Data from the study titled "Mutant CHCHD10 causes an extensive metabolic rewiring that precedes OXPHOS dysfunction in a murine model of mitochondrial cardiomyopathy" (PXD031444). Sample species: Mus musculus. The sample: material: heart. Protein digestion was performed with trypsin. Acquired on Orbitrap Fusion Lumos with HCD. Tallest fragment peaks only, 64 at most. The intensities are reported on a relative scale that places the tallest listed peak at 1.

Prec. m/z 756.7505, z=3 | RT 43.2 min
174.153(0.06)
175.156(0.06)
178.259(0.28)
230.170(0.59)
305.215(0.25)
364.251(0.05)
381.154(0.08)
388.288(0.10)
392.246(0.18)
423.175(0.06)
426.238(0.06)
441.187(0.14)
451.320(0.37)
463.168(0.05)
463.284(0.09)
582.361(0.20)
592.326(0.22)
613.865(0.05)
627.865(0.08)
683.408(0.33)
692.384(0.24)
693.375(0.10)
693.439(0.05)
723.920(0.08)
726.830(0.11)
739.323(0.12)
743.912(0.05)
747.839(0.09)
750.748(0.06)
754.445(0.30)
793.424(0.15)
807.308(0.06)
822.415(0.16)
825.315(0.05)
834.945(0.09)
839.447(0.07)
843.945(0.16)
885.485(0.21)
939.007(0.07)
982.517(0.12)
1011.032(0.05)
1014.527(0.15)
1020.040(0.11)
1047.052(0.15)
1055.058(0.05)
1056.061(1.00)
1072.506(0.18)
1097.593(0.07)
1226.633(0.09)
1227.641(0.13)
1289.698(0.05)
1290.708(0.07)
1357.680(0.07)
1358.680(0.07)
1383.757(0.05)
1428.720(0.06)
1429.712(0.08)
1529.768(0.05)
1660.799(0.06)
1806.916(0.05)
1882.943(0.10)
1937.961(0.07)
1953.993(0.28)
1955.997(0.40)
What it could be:
1. (+304.21)-SAETEK(+304.21)EMATMK(+304.21): 99%
PTMs: a TMTpro tag on the N-terminus, a TMTpro tag on K6 and a TMTpro tag on K12 | Calculated mass: 2267.2323 Da | Precursor error: -1.2 ppm | Intensity explained: 40% | Backbone bonds with an ion: 11 of 11 | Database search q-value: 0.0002 | Residues the ladder does not order: none
Matched peaks: 451.32 -> y1, 683.41 -> y3, 754.45 -> y4, 305.22 -> whole tag, 692.38 -> b7++, 592.33 -> b3, 885.49 -> y5, 582.36 -> y2, 392.25 -> b1, 822.42 -> b5, 843.95 -> b10++, 793.42 -> b9++, 1014.53 -> y6, 693.38 -> b4, 834.95 -> b10-H2O++, 463.28 -> b2, 723.92 -> y7++, 627.87 -> b6++, 939.01 -> y11++, 750.75 -> parent-H2O+++, 364.25 -> a1, 1383.76 -> b7